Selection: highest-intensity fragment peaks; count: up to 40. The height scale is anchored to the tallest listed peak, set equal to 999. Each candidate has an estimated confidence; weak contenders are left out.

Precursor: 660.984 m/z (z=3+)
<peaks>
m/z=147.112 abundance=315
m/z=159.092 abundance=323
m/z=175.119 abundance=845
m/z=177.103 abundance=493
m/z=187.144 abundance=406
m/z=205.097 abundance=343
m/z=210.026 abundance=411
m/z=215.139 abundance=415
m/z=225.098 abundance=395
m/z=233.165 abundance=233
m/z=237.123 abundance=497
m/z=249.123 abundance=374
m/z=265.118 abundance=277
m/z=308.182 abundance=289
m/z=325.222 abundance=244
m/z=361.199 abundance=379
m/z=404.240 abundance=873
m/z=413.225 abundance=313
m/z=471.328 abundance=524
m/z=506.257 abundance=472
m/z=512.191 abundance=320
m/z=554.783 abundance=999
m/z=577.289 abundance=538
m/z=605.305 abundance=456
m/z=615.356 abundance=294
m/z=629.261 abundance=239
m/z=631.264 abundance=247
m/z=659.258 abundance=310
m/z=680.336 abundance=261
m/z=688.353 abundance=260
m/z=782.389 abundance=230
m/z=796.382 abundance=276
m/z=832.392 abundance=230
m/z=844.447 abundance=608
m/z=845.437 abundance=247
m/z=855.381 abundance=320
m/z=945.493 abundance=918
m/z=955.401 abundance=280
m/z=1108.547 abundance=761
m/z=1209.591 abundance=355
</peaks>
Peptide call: RGFC[Trioxidation]FITYTDEEPVKK
Assignment confidence: good
Modified residues: trioxidation on C4
Molecular formula: C88H133N21O29S
Calculated mass: 1979.9299 Da
Source protein: Heterogeneous nuclear ribonucleoprotein D-like (HNRNPDL, O14979)
Location: 274-289
Taxon: Homo sapiens
Peak labels: y1+ (147.11), y4+ (471.33), y7+ (844.45), y8+ (945.49), y9+ (1108.55), y9++ (554.78), y10+ (1209.59), y10++ (605.31), b3+ (361.20), b4+ (512.19), b5+ (659.26), b7-H2O+ (855.38), a5+ (631.26), internal PVK (325.22)

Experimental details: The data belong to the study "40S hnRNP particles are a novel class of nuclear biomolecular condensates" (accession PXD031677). Sample origin: Homo sapiens. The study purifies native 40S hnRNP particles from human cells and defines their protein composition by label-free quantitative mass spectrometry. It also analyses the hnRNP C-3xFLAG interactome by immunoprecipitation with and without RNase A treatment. Proteins were digested with trypsin.